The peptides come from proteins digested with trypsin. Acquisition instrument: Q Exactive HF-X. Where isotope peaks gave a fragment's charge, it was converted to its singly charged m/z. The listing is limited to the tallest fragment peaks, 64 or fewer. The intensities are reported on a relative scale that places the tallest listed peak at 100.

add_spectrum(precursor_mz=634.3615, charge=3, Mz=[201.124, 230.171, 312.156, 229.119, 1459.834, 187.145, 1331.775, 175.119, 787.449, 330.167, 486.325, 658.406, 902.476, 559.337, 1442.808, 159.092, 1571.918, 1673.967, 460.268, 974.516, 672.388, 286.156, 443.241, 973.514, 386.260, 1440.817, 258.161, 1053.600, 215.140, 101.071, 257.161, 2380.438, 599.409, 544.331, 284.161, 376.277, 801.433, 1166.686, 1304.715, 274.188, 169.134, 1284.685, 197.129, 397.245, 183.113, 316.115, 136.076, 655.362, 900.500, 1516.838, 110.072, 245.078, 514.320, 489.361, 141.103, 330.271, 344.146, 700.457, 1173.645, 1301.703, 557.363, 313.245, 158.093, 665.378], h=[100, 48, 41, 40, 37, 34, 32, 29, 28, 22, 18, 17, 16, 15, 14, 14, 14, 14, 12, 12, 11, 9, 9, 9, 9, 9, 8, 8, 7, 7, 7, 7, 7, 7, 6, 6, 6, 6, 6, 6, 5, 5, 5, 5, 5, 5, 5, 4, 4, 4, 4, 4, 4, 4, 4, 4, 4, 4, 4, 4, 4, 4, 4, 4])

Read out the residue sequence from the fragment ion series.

Precursor m/z 634.3615 at 3+ works out to 1900.063 Da neutral mass.

y ladder, starting at 19.018 for water plus a proton, read from the C-terminus:
y1 175.119: +156.101 = R
y2 274.188: +99.069 = V
y3 460.268: +186.080 = W
y4 559.337: +99.069 = V
y5 658.406: +99.069 = V
y6 787.449: +129.043 = E
y7 902.476: +115.027 = D
y8 973.514: +71.038 = A
y(n) 1571.918: +598.404 = an open gap
What remains between the final y ion and the whole peptide (MH+)? 329.15 = an open gap

b ions read from the N-terminal end; the starting point is a proton (1.007):
b2 229.119: +228.112 = a gap that could be D + L/I, or E + V, or M + P
b3 330.167: +101.048 = T

These singly charged ions give only part of the sequence: [228.112 Da]T[598.404 Da]ADEVVWVR.

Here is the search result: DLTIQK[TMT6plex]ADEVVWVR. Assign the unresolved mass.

- DL: calculated 228.111, observed 228.112
- IQK[TMT6plex]: calculated 598.401, observed 598.404
Calculated mass 1900.062 Da; observed 1900.063 Da.

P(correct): 0.99
Labelled peaks:
* 101.07 = imm Q
* 158.09 = y1-NH3
* 159.09 = imm W
* 175.12 = y1
* 187.15 = int LT-CO
* 197.13 = int LT-H2O
* 201.12 = a2
* 215.14 = int LT
* 229.12 = b2
* 230.17 = tag ion
* 245.08 = int DE
* 257.16 = y2-NH3
* 258.16 = int VW-CO
* 274.19 = y2
* 286.16 = int VW
* 312.16 = b3-H2O
* 316.12 = int ADE
* 330.17 = b3
* 344.15 = int DEV
* 460.27 = y3
* 486.33 = int QK[TMT6plex]
* 544.33 = int K[TMT6plex]AD
* 557.36 = int QK[TMT6plex]A
* 559.34 = y4
* 599.41 = int IQK[TMT6plex]
* 658.41 = y5
* 672.39 = int QK[TMT6plex]AD
* 700.46 = int TIQK[TMT6plex]
* 787.45 = y6
* 902.48 = y7
* 973.51 = y8
* 1440.82 = y10-H2O
* 1571.92 = y11